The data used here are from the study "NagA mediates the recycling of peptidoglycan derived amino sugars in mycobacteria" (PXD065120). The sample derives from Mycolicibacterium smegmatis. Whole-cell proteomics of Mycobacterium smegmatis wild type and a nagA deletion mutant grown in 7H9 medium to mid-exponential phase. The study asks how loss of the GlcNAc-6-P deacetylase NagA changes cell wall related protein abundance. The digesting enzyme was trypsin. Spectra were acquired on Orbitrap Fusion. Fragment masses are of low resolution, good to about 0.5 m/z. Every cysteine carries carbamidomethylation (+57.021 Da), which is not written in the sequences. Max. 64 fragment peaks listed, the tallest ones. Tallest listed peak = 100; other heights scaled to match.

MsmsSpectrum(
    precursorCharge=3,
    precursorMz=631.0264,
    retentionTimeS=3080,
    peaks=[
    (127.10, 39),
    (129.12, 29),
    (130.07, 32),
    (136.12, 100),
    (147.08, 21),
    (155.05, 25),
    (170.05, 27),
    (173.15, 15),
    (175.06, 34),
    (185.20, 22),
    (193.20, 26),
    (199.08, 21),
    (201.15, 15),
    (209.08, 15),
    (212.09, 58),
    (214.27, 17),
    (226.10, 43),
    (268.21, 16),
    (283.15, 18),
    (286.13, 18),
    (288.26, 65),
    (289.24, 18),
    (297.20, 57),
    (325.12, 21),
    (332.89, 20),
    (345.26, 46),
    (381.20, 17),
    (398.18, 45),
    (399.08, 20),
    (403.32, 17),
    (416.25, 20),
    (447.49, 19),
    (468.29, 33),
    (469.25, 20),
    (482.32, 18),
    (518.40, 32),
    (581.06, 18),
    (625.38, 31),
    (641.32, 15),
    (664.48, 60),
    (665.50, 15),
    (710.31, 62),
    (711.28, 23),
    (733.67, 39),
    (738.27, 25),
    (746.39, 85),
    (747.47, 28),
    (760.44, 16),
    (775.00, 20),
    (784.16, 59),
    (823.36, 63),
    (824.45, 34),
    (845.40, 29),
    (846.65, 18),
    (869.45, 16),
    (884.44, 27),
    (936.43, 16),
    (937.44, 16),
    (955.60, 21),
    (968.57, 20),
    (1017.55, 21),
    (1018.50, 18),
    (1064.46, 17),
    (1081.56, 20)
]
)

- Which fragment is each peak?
  147.08 is y1 +K, 345.26 is y3 +PT, 173.15 is y3++, 416.25 is y4 +A, 760.44 is y7 +DTK, 968.57 is y9 +AH, 1081.56 is y10 +L, 641.32 is y12++ +TV, 733.67 is y14++ +AI, 784.16 is y15++ +T, 869.45 is y17++ +GL, 155.05 is b2 +GP, 212.09 is b3 +G, 325.12 is b4 +L, 738.27 is b15++, 129.12 is y1-H2O, 127.10 is a2, 625.38 is precursor-H2O+++

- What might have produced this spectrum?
  #1 GPGLTAITVLAHDTKAPTK | 0.99

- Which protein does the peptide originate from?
  Probable cytosol aminopeptidase (pepA, A0R069), residues 169 to 187.

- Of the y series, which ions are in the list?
  y1, y3, y4, y7, y9, y10, y12, y14, y15 and y17.

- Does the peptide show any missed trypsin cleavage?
  The sequence shows 1: after K15.

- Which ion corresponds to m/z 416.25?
  At m/z 416.25: y4, corresponding to the last 4 residues (APTK), charge 1+.